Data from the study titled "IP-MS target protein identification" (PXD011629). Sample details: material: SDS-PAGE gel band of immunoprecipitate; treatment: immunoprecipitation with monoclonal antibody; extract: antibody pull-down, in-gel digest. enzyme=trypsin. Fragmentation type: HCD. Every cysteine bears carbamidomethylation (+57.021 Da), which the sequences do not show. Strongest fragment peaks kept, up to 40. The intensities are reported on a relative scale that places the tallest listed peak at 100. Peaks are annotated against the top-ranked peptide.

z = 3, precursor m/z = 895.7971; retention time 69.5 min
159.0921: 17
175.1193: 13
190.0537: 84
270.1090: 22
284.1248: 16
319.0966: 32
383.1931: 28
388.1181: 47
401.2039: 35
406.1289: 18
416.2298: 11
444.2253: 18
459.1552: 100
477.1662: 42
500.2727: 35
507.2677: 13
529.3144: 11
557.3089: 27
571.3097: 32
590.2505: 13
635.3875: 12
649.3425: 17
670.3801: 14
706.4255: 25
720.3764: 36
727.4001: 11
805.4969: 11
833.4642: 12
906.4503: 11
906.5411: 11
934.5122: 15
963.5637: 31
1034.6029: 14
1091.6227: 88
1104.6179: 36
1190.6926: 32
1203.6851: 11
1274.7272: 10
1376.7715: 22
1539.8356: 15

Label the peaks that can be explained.
175.1193 = y1+ +R | 635.3875 = y5+ | 706.4255 = y6+ +A | 805.4969 = y7+ +V | 906.5411 = y8+ +T | 963.5637 = y9+ +G | 1034.6029 = y10+ +A | 1091.6227 = y11+ +G | 1190.6926 = y12+ +V | 1376.7715 = y13+ +W | 1539.8356 = y14+ +Y | 190.0537 = b1+ +[Acetyl]-M[Oxidation] | 319.0966 = b2+ +E | 406.1289 = b3+ +S | 477.1662 = b4+ +A | 590.2505 = b5+ +L | 388.1181 = b3-H2O+ | 459.1552 = b4-H2O+ | 401.2039 = ESAL internal | 444.2253 = PAAGF internal | 557.3089 = PAAGFL internal | 159.0921 = immonium W

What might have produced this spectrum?
  [Acetyl]-M[Oxidation]ESALPAAGFLYWVGAGTVAYLALR, firm

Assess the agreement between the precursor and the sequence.
The calculated value is m/z 895.7964, and the resulting error is +0.8 ppm.